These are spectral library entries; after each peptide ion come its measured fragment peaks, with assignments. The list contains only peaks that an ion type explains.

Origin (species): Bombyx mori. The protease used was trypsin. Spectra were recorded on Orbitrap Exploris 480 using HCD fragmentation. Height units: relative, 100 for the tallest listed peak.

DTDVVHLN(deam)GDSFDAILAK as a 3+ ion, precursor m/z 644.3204
157.13 (7.2) "int. AI-CO" / 171.15 (18.1) "int. VV-CO" / 185.13 (5.5) "int. AI" / 187.11 (11.6) "int. DV-CO" / 189.09 (100.0) "a2"
199.07 (32.7) "b2-H2O" / 199.15 (6.9) "int. VV" / 199.18 (7.6) "int. IL-CO" / 200.14 (10.2) "y2-H2O" / 207.11 (9.8) "int. SF-CO"
209.14 (5.1) "int. VH-CO" / 214.15 (5.6) "y4-NH3++" / 215.10 (11.2) "int. DV" / 217.08 (34.6) "b2" / 218.15 (35.6) "y2"
223.16 (9.1) "int. HL-CO" / 227.18 (5.2) "int. IL" / 235.11 (5.0) "int. SF" / 237.14 (20.1) "int. VH" / 251.15 (13.4) "int. HL"
286.14 (13.9) "int. LN(deam)G" / 300.16 (8.9) "int. DAI" / 314.10 (21.0) "b3-H2O" / 331.24 (30.4) "y3" / 332.11 (18.9) "b3"
336.21 (11.0) "int. VVH" / 350.22 (8.2) "int. VHL" / 366.18 (5.9) "int. HLN(deam)" / 431.18 (5.8) "b4" / 444.32 (10.8) "y4"
451.23 (22.8) "int. DVVH" / 515.36 (18.8) "y5" / 630.39 (28.9) "y6" / 667.31 (5.9) "b6" / 701.36 (16.0) "y13++"
750.90 (4.8) "y14++" / 777.46 (9.9) "y7" / 848.40 (24.6) "b16-H2O++" / 857.95 (9.6) "y16++" / 864.49 (8.9) "y8"
934.43 (6.0) "b9-H2O" / 962.48 (8.1) "y9-NH3" / 1036.54 (10.0) "y10" / 1067.47 (5.2) "b10" / 1136.49 (6.1) "b11-H2O"
1151.56 (29.3) "y11" / 1264.65 (18.3) "y12" / 1384.67 (8.6) "y13-NH3"
Chance of being right: 0.98

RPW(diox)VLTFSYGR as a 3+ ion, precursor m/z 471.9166
157.11 (3.7) "y1-H2O" / 158.09 (16.1) "y1-NH3" / 159.09 (6.3) "imm W" / 175.12 (39.7) "y1" / 185.17 (3.0) "int. VL-CO"
187.15 (3.0) "int. LT-CO" / 197.13 (8.3) "int. LT-H2O" / 207.11 (5.6) "int. FS-CO" / 213.16 (12.2) "int. VL" / 215.12 (15.2) "y2-NH3"
215.14 (5.0) "int. LT" / 221.13 (19.6) "int. TF-CO" / 223.11 (14.4) "int. SY-CO" / 232.14 (16.1) "y2" / 235.11 (6.1) "int. FS"
236.62 (5.2) "b3++" / 249.12 (4.8) "int. TF" / 251.10 (4.4) "int. SY" / 254.16 (25.8) "b2" / 290.15 (5.9) "int. W(diox)V-CO"
308.13 (2.7) "int. SYG" / 316.13 (2.8) "int. PW(diox)" / 318.15 (3.5) "int. W(diox)V" / 378.18 (9.3) "y3-NH3" / 393.22 (5.8) "b6++"
395.21 (34.7) "y3" / 455.21 (3.3) "b3-NH3" / 464.23 (3.3) "y4-H2O" / 465.21 (6.6) "y4-NH3" / 482.24 (100.0) "y4"
543.31 (66.4) "a4" / 571.30 (80.6) "b4" / 611.30 (5.4) "y5-H2O" / 612.28 (4.6) "y5-NH3" / 629.31 (67.4) "y5"
656.39 (25.7) "a5" / 684.39 (36.4) "b5" / 712.35 (7.6) "y6-H2O" / 730.36 (54.5) "y6" / 757.44 (11.2) "a6"
767.42 (22.5) "b6-H2O" / 785.44 (16.5) "b6" / 825.43 (3.7) "y7-H2O" / 843.44 (5.6) "y7"
Chance of being right: 0.90